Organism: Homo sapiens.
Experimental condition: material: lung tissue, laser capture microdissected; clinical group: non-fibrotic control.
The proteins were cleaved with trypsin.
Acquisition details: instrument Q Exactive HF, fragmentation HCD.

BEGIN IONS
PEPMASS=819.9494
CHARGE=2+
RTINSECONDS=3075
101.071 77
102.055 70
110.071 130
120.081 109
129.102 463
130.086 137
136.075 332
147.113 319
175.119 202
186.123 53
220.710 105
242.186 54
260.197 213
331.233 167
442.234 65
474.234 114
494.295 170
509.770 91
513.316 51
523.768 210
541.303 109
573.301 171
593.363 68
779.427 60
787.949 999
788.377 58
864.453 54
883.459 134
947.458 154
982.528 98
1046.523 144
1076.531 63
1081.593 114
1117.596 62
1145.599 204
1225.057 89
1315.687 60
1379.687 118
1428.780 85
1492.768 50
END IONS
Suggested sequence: RK(fo)TVTAM(ox)DVVYALK
Conf.: likely
Close rivals: (fo)-RKTVTAM(ox)DVVYALK - unlikely
Too few site-determining ions to place the modification firmly.
Neutral mass: 1637.884 Da
Interpreted peaks (best match): 147.11 (y(1)), 260.20 (y(2)), 331.23 (y(3)), 494.30 (y(4)), 593.36 (y(5)), 513.32 (b(4)), 947.46 (b(8)), 474.23 (b(8)++), 1046.52 (b(9)), 523.77 (b(9)++), 1145.60 (b(10)), 573.30 (b(10)++), 1379.69 (b(12)), 1492.77 (b(13)), 129.10 (y(1)-H2O), 130.09 (y(1)-NH3), 242.19 (y(2)-H2O), 883.46 (b(8)-CH4SO), 982.53 (b(9)-CH4SO), 1081.59 (b(10)-CH4SO), 1428.78 (b(13)-CH4SO), 1117.60 (a(10)), 787.95 (parent-CH4SO++), 136.08 (imm Y)